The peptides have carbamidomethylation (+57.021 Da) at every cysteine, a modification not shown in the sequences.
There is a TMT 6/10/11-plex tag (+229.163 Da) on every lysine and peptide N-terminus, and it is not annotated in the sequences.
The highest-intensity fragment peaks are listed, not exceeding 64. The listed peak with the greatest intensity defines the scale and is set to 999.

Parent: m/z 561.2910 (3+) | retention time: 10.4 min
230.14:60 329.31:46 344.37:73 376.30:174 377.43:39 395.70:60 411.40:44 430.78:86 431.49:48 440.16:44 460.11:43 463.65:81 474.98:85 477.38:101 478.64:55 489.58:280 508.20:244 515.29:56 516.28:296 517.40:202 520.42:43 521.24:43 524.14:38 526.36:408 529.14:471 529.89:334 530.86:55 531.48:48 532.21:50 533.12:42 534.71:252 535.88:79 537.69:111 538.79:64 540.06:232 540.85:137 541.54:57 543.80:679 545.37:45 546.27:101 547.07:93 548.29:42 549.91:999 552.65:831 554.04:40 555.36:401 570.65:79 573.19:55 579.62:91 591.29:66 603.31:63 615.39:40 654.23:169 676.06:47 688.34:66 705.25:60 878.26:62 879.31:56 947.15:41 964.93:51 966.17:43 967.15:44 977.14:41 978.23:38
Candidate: NN(+0.98)M(+15.99)QSGVNNTK (70%); alternatively N(+0.98)NM(+15.99)QSGVNNTK (25%)
Same sequence; the site is what is uncertain.
Protein: NADH dehydrogenase [ubiquinone] iron-sulfur protein 4, mitochondrial (NDUFS4, O43181); Residues: 85-95
Peak assignments (first sequence):
* 555.36 = parent-H2O^3
* 529.89 = y_8-H2O^2
* 489.58 = b_7^2
* 376.30 = y_1
* 654.23 = b_10^2
* 477.38 = y_2
* 546.27 = b_8^2
* 430.78 = b_6-H2O^2
* 474.98 = y_7^2
* 591.29 = y_3
* 878.26 = b_6
* 377.43 = y_1+i

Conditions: The origin of the sample is Homo sapiens. Cells and islets lysed, FASP digestion, TMT 11-plex labelling, offline basic pH reversed-phase fractionation into 12 fractions; nanoLC (Accucore C18, 2.5 h gradient) on Orbitrap Fusion with multi-notch SPS-MS3 quantification. Sample conditions: run type: fraction series; material: hiPSC-derived pancreatic endocrine cells and adult pancreatic islets (mixed in TMT pool); extract: basic pH reversed-phase peptide fraction. The sample was digested using trypsin. Fragmentation by CID; spectra measured on Orbitrap Fusion. Fragment m/z values are accurate only to about 0.5.